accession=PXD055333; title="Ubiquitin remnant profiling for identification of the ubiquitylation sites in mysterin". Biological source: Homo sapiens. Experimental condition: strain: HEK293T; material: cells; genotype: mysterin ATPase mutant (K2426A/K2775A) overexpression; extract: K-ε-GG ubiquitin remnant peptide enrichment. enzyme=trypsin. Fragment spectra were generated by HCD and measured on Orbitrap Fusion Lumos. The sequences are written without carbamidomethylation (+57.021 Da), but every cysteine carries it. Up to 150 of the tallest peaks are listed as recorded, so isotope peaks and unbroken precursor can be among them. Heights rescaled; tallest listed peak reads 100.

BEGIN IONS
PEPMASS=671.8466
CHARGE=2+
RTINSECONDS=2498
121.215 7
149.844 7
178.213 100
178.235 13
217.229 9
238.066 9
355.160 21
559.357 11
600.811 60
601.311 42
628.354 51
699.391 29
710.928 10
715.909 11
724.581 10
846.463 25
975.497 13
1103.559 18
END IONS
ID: AAPGAEFAPNK(gg)R - 99%
Formula: C58H91N19O18 | Calculated monoisotopic mass: 1341.6789 Da | Precursor mass error: -0.2 ppm | Share of listed intensity explained: 58% | Bond coverage: 6 of 11 | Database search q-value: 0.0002 | Neutral mass: 1341.679 Da | Residues the ladder does not order: G4-A5, P9-R12
Fragment annotation:
600.811  y10(2+)
628.354  y4
601.311  y10(2+) M+1
699.391  y5
846.463  y6
355.160  internal-PGAE
1103.559  y9
975.497  y7